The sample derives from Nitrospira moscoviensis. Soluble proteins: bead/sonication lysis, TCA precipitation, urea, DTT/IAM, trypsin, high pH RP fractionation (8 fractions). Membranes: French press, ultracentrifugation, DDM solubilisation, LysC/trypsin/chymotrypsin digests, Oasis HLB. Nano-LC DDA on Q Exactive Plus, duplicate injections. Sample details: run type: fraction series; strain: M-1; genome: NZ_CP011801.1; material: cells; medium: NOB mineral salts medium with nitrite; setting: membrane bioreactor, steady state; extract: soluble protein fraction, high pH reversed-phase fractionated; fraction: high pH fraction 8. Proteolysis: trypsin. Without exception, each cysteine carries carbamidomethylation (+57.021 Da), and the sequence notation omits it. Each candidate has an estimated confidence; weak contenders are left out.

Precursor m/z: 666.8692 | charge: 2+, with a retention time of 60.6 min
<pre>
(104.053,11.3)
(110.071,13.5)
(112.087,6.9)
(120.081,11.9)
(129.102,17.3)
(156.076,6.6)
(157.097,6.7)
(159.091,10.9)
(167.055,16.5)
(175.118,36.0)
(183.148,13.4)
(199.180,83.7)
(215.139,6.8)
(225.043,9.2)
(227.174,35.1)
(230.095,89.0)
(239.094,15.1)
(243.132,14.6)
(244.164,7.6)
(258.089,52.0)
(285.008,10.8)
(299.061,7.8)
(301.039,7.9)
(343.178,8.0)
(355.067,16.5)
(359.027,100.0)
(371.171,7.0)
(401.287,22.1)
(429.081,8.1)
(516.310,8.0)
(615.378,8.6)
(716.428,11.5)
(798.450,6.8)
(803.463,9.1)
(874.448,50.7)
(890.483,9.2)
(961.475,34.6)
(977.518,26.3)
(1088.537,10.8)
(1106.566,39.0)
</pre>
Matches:
- LLESSSTVDLLR - 99%
Modifications: none
Calculated monoisotopic mass: 1331.7296 Da
Bond coverage: 9 of 11
Source protein: Lon protease (lon, A0A0K2GCP9)
Residues: 184-195
Taxon: Nitrospira moscoviensis
Measured neutral mass: 1331.724 Da
Order taken from the database: none
Peak identities:
- 112.087: immonium R-NH3
- 175.118: y1
- 199.180: a2
- 227.174: b2
- 401.287: y3
- 516.310: y4
- 615.378: y5
- 716.428: y6
- 803.463: y7
- 890.483: y8
- 977.518: y9
- 1088.537: y10-H2O
- 1106.566: y10